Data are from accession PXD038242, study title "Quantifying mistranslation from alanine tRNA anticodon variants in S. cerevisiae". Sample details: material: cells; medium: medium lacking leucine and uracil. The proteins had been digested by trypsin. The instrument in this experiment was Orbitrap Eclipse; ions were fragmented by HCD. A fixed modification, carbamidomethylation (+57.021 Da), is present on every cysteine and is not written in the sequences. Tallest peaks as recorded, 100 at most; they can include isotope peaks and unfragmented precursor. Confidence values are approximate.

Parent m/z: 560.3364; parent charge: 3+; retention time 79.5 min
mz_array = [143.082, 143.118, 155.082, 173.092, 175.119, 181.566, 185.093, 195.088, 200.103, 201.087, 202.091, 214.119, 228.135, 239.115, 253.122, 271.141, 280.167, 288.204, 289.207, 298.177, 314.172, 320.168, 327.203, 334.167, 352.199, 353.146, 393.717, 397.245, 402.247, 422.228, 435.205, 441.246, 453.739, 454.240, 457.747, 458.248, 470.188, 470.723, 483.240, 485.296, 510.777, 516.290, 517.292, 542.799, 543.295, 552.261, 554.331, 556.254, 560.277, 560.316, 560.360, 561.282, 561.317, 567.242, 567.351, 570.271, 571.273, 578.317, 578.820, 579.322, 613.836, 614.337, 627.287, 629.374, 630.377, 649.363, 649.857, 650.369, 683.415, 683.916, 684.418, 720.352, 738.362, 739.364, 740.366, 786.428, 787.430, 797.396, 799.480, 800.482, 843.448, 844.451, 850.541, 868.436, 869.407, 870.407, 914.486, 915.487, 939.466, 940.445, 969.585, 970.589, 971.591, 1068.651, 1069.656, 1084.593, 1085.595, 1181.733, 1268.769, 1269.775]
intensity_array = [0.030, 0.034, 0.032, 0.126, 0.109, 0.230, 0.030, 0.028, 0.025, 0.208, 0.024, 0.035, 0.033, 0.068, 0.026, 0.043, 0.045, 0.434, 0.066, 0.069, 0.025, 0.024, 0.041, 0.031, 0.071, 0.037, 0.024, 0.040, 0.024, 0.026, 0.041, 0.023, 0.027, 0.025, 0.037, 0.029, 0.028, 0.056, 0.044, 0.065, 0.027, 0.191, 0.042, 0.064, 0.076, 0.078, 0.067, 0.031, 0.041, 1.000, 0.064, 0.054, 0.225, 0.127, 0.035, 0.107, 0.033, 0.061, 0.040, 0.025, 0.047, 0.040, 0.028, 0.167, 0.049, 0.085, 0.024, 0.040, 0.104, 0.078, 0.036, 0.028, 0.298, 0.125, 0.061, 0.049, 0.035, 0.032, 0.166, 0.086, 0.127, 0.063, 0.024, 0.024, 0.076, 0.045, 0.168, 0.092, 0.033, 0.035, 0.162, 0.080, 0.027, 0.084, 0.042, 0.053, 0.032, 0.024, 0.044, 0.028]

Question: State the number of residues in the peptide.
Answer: It has 14 residues.

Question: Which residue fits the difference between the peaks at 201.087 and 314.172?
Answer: The interval measures 113.085 and matches leucine or isoleucine (L/I), residue mass 113.084.

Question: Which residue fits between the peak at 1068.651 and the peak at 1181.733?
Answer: Peak-to-peak difference 113.082; matches leucine or isoleucine (L/I), residue mass 113.084.

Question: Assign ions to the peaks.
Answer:
143.118,imm K(ac)
173.092,a2
175.119,y1
201.087,b2
202.091,b2 M+1
280.167,int. LPS-H2O
288.204,y2
289.207,y2 M+1
298.177,int. LPS
314.172,b3
397.245,int. PSLV
402.247,y3
485.296,y7++
516.290,y4
517.292,y4 M+1
554.331,parent-H2O+++
567.351,int. PSLVK(+42.01)
629.374,y5
630.377,y5 M+1
683.415,y11++
683.916,y11++ M+1
684.418,y11++ M+2
799.480,y6
800.482,y6 M+1
969.585,y7
970.589,y7 M+1
971.591,y7 M+2
1068.651,y8
1069.656,y8 M+1
1181.733,y9
1268.769,y10
1269.775,y10 M+1

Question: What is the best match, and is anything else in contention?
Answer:
* AELPSLVK(+42.01)K(+42.01)INNIR (0.90)